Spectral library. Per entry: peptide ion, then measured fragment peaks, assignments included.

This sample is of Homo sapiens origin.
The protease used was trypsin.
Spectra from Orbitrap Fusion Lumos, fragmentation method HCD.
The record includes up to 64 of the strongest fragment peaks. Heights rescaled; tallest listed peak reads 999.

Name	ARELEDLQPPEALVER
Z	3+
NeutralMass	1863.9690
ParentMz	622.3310
- 159.076[131]
- 159.113[48]
- 166.061[48]
- 169.060[52]
- 175.118[184] y1
- 184.073[137]
- 185.164[147] int LV-CO
- 186.087[148]
- 187.071[204]
- 187.107[46]
- 197.128[65]
- 199.180[61]
- 201.123[115] int DL-CO
- 213.159[65] int LV
- 215.138[73]
- 227.102[54] int PE
- 229.118[53] int DL
- 242.149[59] int LQ
- 244.092[109]
- 251.150[80]
- 261.119[128]
- 294.181[100] y5(2+)
- 300.156[53]
- 329.150[61]
- 354.140[46]
- 372.151[245]
- 400.219[52]
- 401.204[93]
- 401.705[165]
- 407.227[225] y7(2+)
- 441.250[75]
- 455.753[999] y8(2+)
- 457.747[50]
- 458.247[130]
- 485.237[65]
- 495.225[45]
- 501.316[46]
- 514.788[50]
- 516.314[55] y4
- 525.275[43]
- 587.351[120] y5
- 599.315[98] b5
- 665.343[48]
- 671.420[299]
- 706.341[45]
- 714.342[954] b6
- 716.394[124] y6
- 719.884[51]
- 758.452[991]
- 772.421[52]
- 780.423[73]
- 802.407[60]
- 813.446[556] y7
- 825.430[54]
- 827.427[362] b7
- 831.458[135]
- 844.453[72]
- 871.536[528]
- 927.492[194] a8
- 944.538[56]
- 955.484[830] b8
- 1008.537[64]
- 1021.533[82] y9-NH3
- 1106.579[67]
How sure: 99%

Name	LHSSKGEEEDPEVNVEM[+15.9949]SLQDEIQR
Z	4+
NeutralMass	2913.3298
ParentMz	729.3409
- 157.133[227]
- 175.119[377] y1
- 185.128[159]
- 186.087[88]
- 186.124[89] int KG
- 199.107[109] int PE-CO
- 201.123[90] int SL
- 214.119[122] int VN
- 227.103[167] int PE
- 242.150[97] int LQ
- 251.150[350] b2
- 277.084[81] int EM[+15.9949]
- 303.178[143] y2
- 313.187[284] int VNV
- 326.170[104] int PEV
- 338.184[90] b3
- 343.161[106] int EVN
- 346.107[97]
- 385.693[83] y6-H2O(2+)
- 416.262[163] y3
- 440.215[153] int PEVN
- 513.256[102]
- 545.305[140] y4
- 556.745[124] b10(2+)
- 656.661[108]
- 660.333[516] y5
- 660.786[91] b12-H2O(2+)
- 662.340[150]
- 669.795[730] b12(2+)
- 705.325[164]
- 710.322[83] b13-H2O(2+)
- 719.329[402] b13(2+)
- 720.817[85]
- 723.006[120]
- 739.873[87]
- 761.725[107]
- 767.343[87] b14-H2O(2+)
- 767.841[171] b14-NH3(2+)
- 771.367[188] y6-NH3
- 776.350[559] b14(2+)
- 788.390[999] y6
- 811.875[88]
- 812.402[84]
- 817.375[103] b15-NH3(2+)
- 823.919[467]
- 825.885[224] b15(2+)
- 842.420[91]
- 862.342[88]
- 874.435[118]
- 880.941[143]
- 881.440[268]
- 890.404[198] b16(2+)
- 901.472[257] y7
- 930.971[104]
- 988.505[410] y8
- 993.004[90]
- 997.458[173] b9
- 998.437[95] b18-H2O(2+)
- 1071.541[188] y9-CH4SO
- 1094.469[98] b10-H2O
- 1112.489[349] b10
- 1135.541[334] y9
- 1200.579[154] y10-CH4SO
- 1246.571[116] y10-H2O
How sure: 99%

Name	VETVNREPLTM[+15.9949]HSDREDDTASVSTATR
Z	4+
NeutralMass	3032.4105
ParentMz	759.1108
- 159.113[78]
- 175.119[128] y1
- 201.123[335] a2
- 207.080[119]
- 229.119[243] b2
- 235.075[143]
- 244.166[160]
- 262.151[177]
- 345.214[82]
- 370.172[182]
- 448.252[126] y4
- 457.260[86]
- 486.304[270]
- 535.284[548] y5
- 586.230[122]
- 587.352[106]
- 604.241[133]
- 634.353[145] y6
- 641.842[579]
- 642.344[588]
- 688.402[70]
- 704.839[110] y13(2+)
- 714.327[111] b18(3+)
- 721.386[343] y7
- 727.882[128]
- 733.341[71]
- 738.859[101]
- 739.112[75]
- 741.394[136]
- 742.004[95]
- 743.112[100] precursor-CH4SO(4+)
- 743.361[140] precursor-CH4SO(4+) isotope
- 743.613[139] precursor-CH4SO(4+) 2nd isotope
- 748.008[70] b19(3+)
- 750.360[144]
- 754.862[85] precursor-NH3(4+)
- 779.363[76]
- 792.422[77] y8
- 805.869[151] y15(2+)
- 828.420[112] b7
- 869.067[76] y23(3+)
- 874.399[217] y16(2+)
- 881.095[81]
- 893.470[156] y9
- 913.512[999]
- 914.438[202]
- 914.777[428]
- 916.417[67]
- 924.927[73]
- 930.102[79]
- 935.775[335] y25(3+)
- 947.916[84] y17(2+)
- 957.451[213]
- 966.442[140]
- 973.119[96]
- 1041.568[100]
- 1071.492[101]
- 1098.591[168]
- 1103.507[87] y20(2+)
- 1160.039[78]
- 1185.623[156]
- 1192.037[139] b21-NH3(2+)
- 1200.541[123] b21(2+)
- 1282.676[298]
How sure: 99%

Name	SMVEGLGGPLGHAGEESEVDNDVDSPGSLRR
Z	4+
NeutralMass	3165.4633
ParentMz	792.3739
- 175.119[315] y1
- 191.085[818] a2
- 201.123[200] int SL
- 212.103[203] int GGP
- 214.119[576]
- 216.134[167]
- 219.080[910] b2
- 226.155[430]
- 227.103[220]
- 228.134[182] int GLG
- 229.118[229] int VE
- 286.140[245] int VEG
- 319.112[191]
- 327.203[301]
- 386.726[659] y7(2+)
- 493.774[408] y9(2+)
- 583.820[383]
- 586.315[432]
- 608.310[325] y11(2+)
- 624.333[304]
- 707.873[179]
- 714.394[536]
- 724.000[190]
- 772.444[320] y7
- 798.081[169]
- 812.719[493] y23(3+)
- 813.388[292]
- 831.728[460] y24(3+)
- 850.733[873] y25(3+)
- 859.769[334]
- 865.447[296]
- 884.497[167]
- 888.427[203] y26(3+)
- 889.450[173]
- 895.421[283]
- 896.426[503]
- 907.435[999] y27(3+)
- 940.471[170]
- 941.490[168]
- 944.448[338]
- 950.452[543] y28(3+)
- 965.002[191]
- 965.503[454]
- 980.949[221] y18(2+)
- 981.451[577]
- 983.474[395] y29(3+)
- 987.501[328]
- 998.000[175]
- 1009.503[303]
- 1016.456[580] y19(2+)
- 1084.994[277] y20(2+)
- 1086.564[270]
- 1113.507[853] y21(2+)
- 1144.492[692]
- 1148.085[187]
- 1166.634[431]
- 1171.621[753]
- 1197.115[212]
- 1197.615[350]
- 1218.578[279] y23(2+)
- 1257.574[399]
- 1275.597[355] y25(2+)
- 1414.737[205]
- 1496.796[194]
How sure: 99%